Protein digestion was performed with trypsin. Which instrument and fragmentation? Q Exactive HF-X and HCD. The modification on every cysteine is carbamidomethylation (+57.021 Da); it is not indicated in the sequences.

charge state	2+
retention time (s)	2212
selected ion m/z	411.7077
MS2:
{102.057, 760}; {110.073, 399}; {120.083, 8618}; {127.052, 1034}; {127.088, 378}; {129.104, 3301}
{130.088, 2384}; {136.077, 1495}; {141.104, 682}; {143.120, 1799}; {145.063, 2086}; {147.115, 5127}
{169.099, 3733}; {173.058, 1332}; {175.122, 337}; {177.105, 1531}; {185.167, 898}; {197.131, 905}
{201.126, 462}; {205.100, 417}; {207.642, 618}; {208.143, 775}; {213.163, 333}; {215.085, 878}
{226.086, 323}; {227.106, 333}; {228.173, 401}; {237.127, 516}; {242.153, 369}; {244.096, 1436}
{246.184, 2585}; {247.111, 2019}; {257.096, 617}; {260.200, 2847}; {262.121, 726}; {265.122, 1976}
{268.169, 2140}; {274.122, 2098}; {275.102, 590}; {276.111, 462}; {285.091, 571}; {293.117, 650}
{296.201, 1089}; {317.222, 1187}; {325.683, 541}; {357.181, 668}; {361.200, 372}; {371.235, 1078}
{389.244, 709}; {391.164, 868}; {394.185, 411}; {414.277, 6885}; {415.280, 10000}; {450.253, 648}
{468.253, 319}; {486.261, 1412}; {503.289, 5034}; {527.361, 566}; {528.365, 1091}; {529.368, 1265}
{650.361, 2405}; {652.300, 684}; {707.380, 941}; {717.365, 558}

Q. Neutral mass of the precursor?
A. Taking the proton mass 1.00728 off the m/z and then multiplying by 2 gives 821.401 Da.

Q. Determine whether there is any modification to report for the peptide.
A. No, none.

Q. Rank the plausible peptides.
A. DGFNELK
Certainty: 0.99

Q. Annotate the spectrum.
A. 102.06 is E immonium, 120.08 is F immonium, 129.10 is y(1)-H2O, 130.09 is y(1)-NH3, 145.06 is a(2), 147.12 is y(1), 173.06 is b(2), 260.20 is y(2), 325.68 is y(5)^2+, 357.18 is internal NEL, 371.24 is y(3)-H2O, 389.24 is y(3), 391.16 is internal FNE, 486.26 is y(4)-NH3, 503.29 is y(4), 650.36 is y(5), 707.38 is y(6)